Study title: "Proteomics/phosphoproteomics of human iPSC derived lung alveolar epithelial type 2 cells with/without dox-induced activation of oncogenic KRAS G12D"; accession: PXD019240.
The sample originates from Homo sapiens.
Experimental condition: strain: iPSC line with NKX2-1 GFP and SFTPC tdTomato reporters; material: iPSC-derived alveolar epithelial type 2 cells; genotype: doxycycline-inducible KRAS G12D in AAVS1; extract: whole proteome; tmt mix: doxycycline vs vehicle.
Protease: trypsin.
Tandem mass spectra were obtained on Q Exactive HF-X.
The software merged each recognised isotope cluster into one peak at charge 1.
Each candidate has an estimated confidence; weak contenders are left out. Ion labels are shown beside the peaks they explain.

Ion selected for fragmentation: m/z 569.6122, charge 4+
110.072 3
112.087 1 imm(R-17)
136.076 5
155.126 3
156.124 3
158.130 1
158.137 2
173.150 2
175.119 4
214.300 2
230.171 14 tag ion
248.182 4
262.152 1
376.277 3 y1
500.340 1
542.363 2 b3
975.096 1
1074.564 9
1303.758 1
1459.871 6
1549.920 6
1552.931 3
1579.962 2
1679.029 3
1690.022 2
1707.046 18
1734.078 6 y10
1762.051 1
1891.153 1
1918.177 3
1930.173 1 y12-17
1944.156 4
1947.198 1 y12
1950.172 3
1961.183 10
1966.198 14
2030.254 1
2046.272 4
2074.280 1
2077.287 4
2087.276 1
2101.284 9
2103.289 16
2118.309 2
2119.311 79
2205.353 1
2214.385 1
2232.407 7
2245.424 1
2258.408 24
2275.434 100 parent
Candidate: [+229.1629]-VGRPTASK[+229.1629]ASK[+229.1629]EK[+229.1629] (probable, 90%)
Modifications: a TMT 6/10/11-plex tag on the N-terminus, a TMT 6/10/11-plex tag on K8, a TMT 6/10/11-plex tag on K11 and a TMT 6/10/11-plex tag on K13 | Molecular formula: C89[13C]16H183N23[15N]4O27 | Theoretical neutral mass: 2274.4195 Da | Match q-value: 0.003 | Source protein: Nuclear ubiquitous casein and cyclin-dependent kinase substrate 1 (NUCKS1, Q9H1E3) | Residues: 189-201 | Organism: Homo sapiens | Observed mass: 2274.420 Da | Residues whose order the peaks leave open: G2-R3, P4-E12